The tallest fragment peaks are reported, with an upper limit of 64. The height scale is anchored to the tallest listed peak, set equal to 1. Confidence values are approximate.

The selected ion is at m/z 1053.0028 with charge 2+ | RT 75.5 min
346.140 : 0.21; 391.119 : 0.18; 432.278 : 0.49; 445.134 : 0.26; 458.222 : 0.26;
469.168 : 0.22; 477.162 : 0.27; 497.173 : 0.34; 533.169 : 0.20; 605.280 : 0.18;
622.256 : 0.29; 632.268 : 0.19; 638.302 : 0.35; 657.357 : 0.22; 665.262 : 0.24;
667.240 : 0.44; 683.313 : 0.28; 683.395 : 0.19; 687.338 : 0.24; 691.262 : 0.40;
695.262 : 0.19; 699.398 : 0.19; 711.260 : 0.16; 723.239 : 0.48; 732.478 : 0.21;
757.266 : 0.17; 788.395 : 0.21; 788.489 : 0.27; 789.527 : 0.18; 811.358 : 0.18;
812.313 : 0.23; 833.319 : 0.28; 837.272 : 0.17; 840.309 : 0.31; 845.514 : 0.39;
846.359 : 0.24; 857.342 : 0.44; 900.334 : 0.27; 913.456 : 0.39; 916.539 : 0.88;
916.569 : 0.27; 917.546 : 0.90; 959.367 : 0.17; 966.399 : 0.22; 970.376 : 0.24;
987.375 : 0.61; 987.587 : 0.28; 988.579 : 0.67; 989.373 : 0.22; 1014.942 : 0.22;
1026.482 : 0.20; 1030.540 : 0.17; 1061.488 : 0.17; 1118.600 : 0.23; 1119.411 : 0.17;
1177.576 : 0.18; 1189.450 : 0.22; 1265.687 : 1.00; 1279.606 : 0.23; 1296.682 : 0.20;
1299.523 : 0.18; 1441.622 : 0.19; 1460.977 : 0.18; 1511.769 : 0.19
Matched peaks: {"y4": 432.28, "b4": 497.17, "b6": 711.26, "y8": 788.49, "a7": 812.31, "b7": 840.31, "y9": 845.51, "y10": 916.54, "y10 M+1": 917.55, "b8": 987.38, "y11": 987.59, "b10": 1189.45, "y13": 1265.69, "b12-H2O": 1299.52}
Leading candidate: MDSYVDEFMAAGGSLVTLAK
Estimated confidence: fairly confident, 90%
Modified residues: none; Calculated monoisotopic mass: 2103.9857 Da; Mass error: +2.5 ppm; Intensity explained: 34%; Protein: fumarate hydratase (CHLRE_06g254400v5, A8HYA9); Organism: Chlamydomonas reinhardtii; Neutral mass: 2103.991 Da

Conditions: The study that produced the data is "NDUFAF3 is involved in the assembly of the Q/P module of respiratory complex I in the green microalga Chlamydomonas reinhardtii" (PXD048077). The sample derives from Chlamydomonas reinhardtii. The study asks how mitochondrial complex I, including the ferredoxin bridge and carbonic anhydrase domain, is assembled in Chlamydomonas reinhardtii, focusing on the assembly factor NDUFAF3. Mitochondria from a strain with C-terminally 3xFLAG-tagged NDUFAF3 were used for anti-FLAG immunoprecipitations, compared with wild-type mitochondria. Protein G immunoprecipitations with or without TYKY antibodies were also run, and interacting proteins were identified by mass spectrometry. Sample conditions: material: purified mitochondria; extract: immunoprecipitation eluate. The peptides come from proteins digested with trypsin. Run on Q Exactive.